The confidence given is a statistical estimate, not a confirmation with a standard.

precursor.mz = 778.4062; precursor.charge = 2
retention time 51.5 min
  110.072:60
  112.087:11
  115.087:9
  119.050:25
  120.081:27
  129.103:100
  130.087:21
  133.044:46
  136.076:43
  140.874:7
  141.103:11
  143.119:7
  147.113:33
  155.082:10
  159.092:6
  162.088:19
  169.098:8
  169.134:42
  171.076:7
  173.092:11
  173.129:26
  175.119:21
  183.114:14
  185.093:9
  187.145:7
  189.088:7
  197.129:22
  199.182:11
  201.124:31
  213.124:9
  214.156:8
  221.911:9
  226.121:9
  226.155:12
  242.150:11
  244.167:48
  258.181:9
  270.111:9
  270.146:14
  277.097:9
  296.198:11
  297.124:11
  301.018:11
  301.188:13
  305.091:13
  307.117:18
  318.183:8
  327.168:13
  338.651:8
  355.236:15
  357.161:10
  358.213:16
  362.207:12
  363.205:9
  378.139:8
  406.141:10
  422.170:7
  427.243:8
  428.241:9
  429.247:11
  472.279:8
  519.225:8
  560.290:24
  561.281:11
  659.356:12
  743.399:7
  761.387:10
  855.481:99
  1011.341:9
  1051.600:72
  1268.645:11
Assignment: VTSGC[+57.0215]PVPVVMAGGPK, very strong, 99%
Elemental formula: C67H114N18O20S2; Precursor error: +5.2 ppm; Intensity explained: 52%; Taxon: Kuenenia stuttgartiensis; Observed mass: 1554.798 Da
Fragment ions:
y1-H2O	129.103
y1-NH3	130.087
Imm-C(cam)	133.044
y1	147.113
a2	173.129
b2-H2O	183.114
b2	201.124
y2-H2O	226.155
y2	244.167
b3-H2O	270.146
internal-VPV	296.198
y3	301.188
internal-SGC[+57.0215]	305.091
b4-H2O	327.168
internal-C[+57.0215]PV	357.161
y4	358.213
internal-TSGC[+57.0215]	406.141
y9++	428.241
y5	429.247
y6	560.290
y7	659.356
y9	855.481
y11	1051.600
y13	1268.645

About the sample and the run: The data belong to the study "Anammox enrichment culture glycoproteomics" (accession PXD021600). The study covers Candidatus Kuenenia stuttgartensis and Candidatus Brocadia sapporoensis. Proteolysis was carried out with trypsin. These are HCD spectra acquired on Q Exactive.